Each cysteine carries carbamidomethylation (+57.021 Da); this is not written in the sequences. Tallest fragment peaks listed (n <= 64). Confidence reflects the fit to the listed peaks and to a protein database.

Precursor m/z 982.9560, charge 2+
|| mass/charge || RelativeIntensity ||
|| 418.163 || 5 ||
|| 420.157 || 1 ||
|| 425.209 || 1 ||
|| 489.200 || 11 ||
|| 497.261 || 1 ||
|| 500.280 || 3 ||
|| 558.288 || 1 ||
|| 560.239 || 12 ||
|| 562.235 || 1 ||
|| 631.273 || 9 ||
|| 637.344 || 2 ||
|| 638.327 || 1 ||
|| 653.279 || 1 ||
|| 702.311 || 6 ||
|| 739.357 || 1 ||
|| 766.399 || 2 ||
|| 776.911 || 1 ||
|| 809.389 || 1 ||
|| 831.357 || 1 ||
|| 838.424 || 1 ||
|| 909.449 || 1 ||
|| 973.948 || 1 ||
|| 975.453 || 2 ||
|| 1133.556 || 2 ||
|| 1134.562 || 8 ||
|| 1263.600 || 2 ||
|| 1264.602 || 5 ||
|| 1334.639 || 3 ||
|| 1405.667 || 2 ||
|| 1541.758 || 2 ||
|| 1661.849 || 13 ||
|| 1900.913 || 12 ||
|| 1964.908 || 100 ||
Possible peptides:
1. [Acetyl]-M[Oxidation]DLAAAAEPGAGSQHPEVR (firm, 99%)
Theoretical neutral mass: 1963.9058 Da
Share of listed intensity explained: 77%
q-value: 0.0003
Taxon: Mus musculus
Order taken from the database: M1-L3, P9-A11, G12-Q14, P16-R19
Explained peaks:
ion	m/z
b3	418.163
b4	489.200
y4	500.280
b5	560.239
b6	631.273
y5	637.344
b7	702.311
b8	831.357
y8	909.449
precursor-H2O++	973.948
y11	1134.562
y12	1263.600
y13	1334.639
y14	1405.667
precursor	1964.908

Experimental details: The sample was obtained from Mus musculus. Recorded for this sample: treatment: proximity-dependent biotinylation of Lima1 interactors; extract: anti-biotin antibody enrichment of biotinylated peptides. Digestion enzyme: trypsin. Spectra were acquired on timsTOF Pro. The peak lists were processed by MaxQuant, which moves fragments of known charge to their 1+ m/z.